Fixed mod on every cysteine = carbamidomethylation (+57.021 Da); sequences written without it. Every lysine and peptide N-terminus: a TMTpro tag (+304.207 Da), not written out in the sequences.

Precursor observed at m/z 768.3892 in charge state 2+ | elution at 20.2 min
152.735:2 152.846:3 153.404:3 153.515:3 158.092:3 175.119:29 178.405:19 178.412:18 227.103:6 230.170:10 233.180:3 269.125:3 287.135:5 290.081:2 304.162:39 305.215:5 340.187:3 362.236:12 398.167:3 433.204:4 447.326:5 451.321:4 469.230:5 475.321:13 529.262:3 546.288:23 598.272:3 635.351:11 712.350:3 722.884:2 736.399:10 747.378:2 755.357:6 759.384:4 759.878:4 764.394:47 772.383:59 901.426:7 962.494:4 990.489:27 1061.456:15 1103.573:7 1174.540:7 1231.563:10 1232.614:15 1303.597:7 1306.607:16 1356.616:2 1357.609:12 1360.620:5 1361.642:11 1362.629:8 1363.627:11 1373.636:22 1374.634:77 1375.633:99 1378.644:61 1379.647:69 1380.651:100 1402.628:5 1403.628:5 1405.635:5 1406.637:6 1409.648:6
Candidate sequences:
1) GICEPELEER (prob. 0.99)
PTMs: only the fixed ones; Protein match: NEDD4-binding protein 1 (N4BP1, O75113); Taxon: Homo sapiens; Measured neutral mass: 1534.764 Da
Peak labels: 175.12: y1 +R; 304.16: y2 +E; 433.20: y3 +E; 546.29: y4 +L; 772.38: y6 +PE; 901.43: y7 +E; 1061.46: y8 +C; 1174.54: y9 +I; 362.24: b1 +G; 475.32: b2 +I; 635.35: b3 +C; 764.39: b4 +E; 990.49: b6 +PE; 1103.57: b7 +L; 1232.61: b8 +E; 158.09: y1-NH3; 287.14: y2-NH3; 529.26: y4-NH3; 755.36: y6-NH3; 447.33: a2; 736.40: a4; 962.49: a6; 759.38: prec-H2O++; 759.88: prec-NH3++; 340.19: internal-PEL; 469.23: internal-EPEL; 598.27: internal-PELEE; 305.22: tag ion

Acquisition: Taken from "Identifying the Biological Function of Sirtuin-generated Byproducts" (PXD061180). Derived from Homo sapiens. Sample conditions: strain: HCT116; material: cell lysate; extract: soluble fraction after 48-58 °C heat gradient; multiplexed treatments: water control, O-acetyl-ADP-ribose, ADP-ribose, nicotinamide, NAD, AMP (1 mM each). The protease used was trypsin. Acquisition: HCD on Orbitrap Fusion Lumos.